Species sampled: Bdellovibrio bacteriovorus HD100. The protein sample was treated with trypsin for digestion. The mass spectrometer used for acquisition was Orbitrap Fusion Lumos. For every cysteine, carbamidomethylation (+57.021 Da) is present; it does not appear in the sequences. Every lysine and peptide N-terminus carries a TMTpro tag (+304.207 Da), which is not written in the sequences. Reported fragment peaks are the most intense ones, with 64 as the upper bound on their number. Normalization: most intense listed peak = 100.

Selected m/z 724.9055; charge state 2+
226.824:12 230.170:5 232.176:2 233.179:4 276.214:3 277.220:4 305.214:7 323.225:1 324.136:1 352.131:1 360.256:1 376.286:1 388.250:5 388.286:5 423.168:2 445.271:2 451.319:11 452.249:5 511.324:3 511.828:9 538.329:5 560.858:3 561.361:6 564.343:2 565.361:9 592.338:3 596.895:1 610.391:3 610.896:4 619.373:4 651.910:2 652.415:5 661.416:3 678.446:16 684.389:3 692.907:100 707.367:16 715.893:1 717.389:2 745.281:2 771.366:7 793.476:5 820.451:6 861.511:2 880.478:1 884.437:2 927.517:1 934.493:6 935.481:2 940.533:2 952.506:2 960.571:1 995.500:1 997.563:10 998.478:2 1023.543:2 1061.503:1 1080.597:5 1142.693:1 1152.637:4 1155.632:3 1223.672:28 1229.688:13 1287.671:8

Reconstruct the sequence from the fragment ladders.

The neutral mass calculated from the precursor m/z 724.9055 and charge 2+ is 1447.796 Da.

From a start of water plus a proton (19.018), the y ions read from the C-terminal end:
y1 451.319: +432.301 = K(+304.21)
y2 565.361: +114.042 = N
y3 678.446: +113.085 = L/I
y4 793.476: +115.030 = D
y5 940.533: +147.057 = F
y6 997.563: +57.030 = G
Whole peptide (MH+) minus the last y ion: 451.24 = M(+15.99) with the terminal +304.21

The b ladder begins at 1.007 (a proton) and is read from the N-terminus:
b1 452.249: +451.242 = M(+15.99) with the terminal +304.21
b 771.366: +319.117 = residues not identified by this step
How far from the last b ion to MH+ minus water? 659.43 = residues not identified by this step

Result: M(ox)GFDLNK, 1447.799 Da (calculated). Caveat: nothing in these steps tells L from I.

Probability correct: 0.99
Fragment ions: 692.907: parent-CH4SO++, 707.367: b4-CH4SO+, 678.446: y3+, 451.319: y1+, 997.563: y6+, 565.361: y2+, 305.214: whole tag, 771.366: b4+, 820.451: b5-CH4SO+, 934.493: b6-CH4SO+, 793.476: y4+, 452.249: b1+, 592.338: b3-CH4SO+, 661.416: y3-NH3+, 940.533: y5+, 445.271: b2-CH4SO+